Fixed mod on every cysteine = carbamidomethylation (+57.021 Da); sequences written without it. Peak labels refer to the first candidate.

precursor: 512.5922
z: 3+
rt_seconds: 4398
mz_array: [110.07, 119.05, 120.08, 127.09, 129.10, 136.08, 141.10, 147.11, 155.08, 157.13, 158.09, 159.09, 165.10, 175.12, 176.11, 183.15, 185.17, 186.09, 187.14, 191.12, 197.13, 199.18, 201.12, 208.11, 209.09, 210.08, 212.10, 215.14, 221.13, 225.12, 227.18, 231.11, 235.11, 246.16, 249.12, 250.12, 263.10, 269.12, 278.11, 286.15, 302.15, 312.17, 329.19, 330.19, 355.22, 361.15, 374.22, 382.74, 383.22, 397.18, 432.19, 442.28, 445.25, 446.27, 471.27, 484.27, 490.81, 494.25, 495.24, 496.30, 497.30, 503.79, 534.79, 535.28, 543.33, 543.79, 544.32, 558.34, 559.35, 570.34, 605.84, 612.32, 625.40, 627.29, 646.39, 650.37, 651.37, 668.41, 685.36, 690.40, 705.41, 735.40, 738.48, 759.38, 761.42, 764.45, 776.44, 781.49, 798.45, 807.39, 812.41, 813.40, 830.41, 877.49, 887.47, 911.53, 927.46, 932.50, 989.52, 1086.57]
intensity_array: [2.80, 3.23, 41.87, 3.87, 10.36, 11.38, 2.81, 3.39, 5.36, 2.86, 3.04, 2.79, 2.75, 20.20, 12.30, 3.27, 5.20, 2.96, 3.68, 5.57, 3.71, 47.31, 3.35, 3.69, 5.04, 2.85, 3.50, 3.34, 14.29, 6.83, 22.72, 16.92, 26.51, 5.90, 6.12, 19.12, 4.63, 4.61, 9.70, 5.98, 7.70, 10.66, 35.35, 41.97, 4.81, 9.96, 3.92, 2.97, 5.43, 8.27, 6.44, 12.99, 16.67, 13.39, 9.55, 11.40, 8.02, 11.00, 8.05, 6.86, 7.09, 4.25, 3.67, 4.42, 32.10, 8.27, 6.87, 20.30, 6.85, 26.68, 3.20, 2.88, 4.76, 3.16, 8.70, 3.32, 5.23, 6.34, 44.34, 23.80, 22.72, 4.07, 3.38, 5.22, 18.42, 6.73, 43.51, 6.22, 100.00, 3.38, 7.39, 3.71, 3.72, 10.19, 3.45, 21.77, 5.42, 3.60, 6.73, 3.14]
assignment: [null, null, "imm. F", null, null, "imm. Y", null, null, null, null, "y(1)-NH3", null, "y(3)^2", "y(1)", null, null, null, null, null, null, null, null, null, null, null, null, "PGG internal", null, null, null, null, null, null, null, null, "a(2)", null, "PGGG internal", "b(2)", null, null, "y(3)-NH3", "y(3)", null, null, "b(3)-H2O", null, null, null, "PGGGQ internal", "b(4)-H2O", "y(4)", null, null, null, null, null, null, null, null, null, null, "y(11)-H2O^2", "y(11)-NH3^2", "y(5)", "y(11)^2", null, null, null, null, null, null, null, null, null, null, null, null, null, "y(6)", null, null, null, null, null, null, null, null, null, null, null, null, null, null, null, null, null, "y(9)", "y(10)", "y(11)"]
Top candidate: NYTAPGGGQFTLPGR (firm, 99%)
Modifications: none
Calculated monoisotopic mass: 1534.7528 Da
Error: +1.3 ppm
Explained intensity: 26%
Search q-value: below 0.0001
Organism: Mycobacterium tuberculosis
Measured neutral mass: 1534.755 Da
Likely also present: FTAFLAQAR/2 at m/z 512.78, with 246.16 = y(2), 249.12 = b(2), 374.22 = y(3), 445.25 = y(4), 558.34 = y(5), 705.41 = y(6), 776.44 = y(7), 877.49 = y(8)

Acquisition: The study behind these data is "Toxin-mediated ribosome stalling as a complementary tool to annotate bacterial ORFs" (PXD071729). Biological source: Mycobacterium tuberculosis H37Rv. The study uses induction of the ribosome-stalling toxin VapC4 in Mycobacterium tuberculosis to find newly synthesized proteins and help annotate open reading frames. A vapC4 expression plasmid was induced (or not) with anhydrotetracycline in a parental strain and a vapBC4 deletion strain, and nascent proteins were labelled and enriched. enzyme=trypsin. Which instrument? Orbitrap Eclipse.